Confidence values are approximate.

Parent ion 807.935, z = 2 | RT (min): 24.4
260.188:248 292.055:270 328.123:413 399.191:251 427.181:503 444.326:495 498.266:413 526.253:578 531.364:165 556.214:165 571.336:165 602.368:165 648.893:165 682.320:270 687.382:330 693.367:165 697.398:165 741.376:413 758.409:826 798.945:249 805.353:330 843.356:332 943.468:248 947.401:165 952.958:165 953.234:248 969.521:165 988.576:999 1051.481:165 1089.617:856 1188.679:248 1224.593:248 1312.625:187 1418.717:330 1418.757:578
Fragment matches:
y(4): 444.326
y(10): 988.576
y(11) +T: 1089.617
y(12) +V: 1188.679
y(14) +DD: 1418.757
y(15)²⁺ +P: 758.409
b(4): 427.181
b(5) +V: 526.253
b(8) +TSE: 843.356
b(13)-H2O: 1224.593
a(4): 399.191
Possible identities: {"VPDDVTSEVAASALLK": 0.90}
PTMs: none
Chemical formula: C70H119N17O26
Calculated monoisotopic mass: 1613.8512 Da
Bonds covered: 7 of 15
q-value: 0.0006
Measured neutral mass: 1613.855 Da
Order not shown by the fragments: S7-E8, V9-S12, A13-K16

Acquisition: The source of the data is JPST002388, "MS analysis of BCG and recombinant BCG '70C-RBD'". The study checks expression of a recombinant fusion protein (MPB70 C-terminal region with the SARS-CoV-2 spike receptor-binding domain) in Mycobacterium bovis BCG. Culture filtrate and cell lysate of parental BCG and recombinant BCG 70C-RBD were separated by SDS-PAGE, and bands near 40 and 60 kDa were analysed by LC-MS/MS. Sample details: organism: Mycobacterium bovis BCG; medium: Sauton medium; extract: SDS-PAGE gel band, in-gel trypsin digest. The digestion used trypsin. The measurements were made on TripleTOF 5600.